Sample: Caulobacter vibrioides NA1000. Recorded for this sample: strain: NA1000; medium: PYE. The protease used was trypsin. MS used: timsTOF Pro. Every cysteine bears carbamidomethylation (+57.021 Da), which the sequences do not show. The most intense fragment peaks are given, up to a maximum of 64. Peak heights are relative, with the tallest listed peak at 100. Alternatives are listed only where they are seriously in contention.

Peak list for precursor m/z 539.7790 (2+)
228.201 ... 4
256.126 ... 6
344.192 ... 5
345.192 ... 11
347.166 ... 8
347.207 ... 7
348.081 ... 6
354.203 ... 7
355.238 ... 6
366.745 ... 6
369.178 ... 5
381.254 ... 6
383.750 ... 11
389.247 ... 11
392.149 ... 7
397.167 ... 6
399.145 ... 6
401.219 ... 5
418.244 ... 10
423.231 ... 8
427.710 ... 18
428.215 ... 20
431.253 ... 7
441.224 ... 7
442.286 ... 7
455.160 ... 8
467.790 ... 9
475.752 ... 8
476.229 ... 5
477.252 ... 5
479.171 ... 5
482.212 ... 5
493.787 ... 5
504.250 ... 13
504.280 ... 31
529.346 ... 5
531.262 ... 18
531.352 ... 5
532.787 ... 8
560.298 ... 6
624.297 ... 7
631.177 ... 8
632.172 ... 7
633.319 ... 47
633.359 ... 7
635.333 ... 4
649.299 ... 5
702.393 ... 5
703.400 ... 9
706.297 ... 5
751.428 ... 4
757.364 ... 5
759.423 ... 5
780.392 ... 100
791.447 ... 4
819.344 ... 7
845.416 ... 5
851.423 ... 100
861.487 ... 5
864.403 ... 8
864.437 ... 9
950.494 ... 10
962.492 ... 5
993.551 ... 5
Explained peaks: 389.25 y3 +LTR, 504.28 y4 +D, 633.32 y5 +E, 780.39 y6 +F, 851.42 y7 +A, 950.49 y8 +V, 475.75 y8²⁺, 531.26 parent-NH3²⁺
Sequence: AGVAFEDLTR (near certain, 99%)
Modifications: none; Formula: C47H75N13O16; Calculated mass: 1077.5455 Da; Error: -1.9 ppm; Intensity explained: 46%; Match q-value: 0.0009; Cleavage: one end was not made by the enzyme; Order not fixed by the main ion series: A1-G2, L8-R10